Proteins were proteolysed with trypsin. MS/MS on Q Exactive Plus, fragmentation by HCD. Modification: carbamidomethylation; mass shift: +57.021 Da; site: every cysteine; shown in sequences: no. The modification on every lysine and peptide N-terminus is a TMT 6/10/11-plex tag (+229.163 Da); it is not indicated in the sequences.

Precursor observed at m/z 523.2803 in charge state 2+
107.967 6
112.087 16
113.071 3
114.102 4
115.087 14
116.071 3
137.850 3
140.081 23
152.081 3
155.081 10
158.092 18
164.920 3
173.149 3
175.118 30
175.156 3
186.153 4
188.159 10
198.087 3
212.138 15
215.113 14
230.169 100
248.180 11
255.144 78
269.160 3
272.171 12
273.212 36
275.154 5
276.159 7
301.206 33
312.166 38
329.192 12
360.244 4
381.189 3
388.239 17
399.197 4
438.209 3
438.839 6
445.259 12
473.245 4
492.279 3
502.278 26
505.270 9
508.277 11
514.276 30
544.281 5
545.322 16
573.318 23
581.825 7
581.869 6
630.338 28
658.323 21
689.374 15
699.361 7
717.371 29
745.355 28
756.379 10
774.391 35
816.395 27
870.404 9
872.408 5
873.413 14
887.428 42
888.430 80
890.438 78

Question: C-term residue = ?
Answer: It is arginine (R).

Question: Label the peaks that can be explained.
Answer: 230.169 (intact tag), 255.144 (y2-NH3), 312.166 (y3-NH3), 273.212 (a1), 774.391 (b8), 301.206 (b1), 175.118 (y1), 514.276 (precursor-H2O++), 717.371 (b7), 745.355 (y9), 630.338 (b6), 502.278 (b4), 573.318 (b5), 658.323 (y8), 158.092 (y1-NH3), 388.239 (b2), 545.322 (a5), 112.087 (immonium R-NH3), 689.374 (a7), 329.192 (y3), 445.259 (b3), 272.171 (y2), 155.081 (int(GP)), 756.379 (b8-H2O), 699.361 (b7-H2O), 544.281 (y6), 399.197 (y4-NH3), 360.244 (a2), 473.245 (y5)

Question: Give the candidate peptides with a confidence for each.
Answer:
1) ASGGAGSGPR [confident]

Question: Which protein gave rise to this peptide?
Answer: SLAIN motif-containing protein 2 (Slain2, Q8CI08), residues 75 to 84.

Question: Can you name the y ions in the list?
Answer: y1, y2, y3, y5, y6, y8 and y9.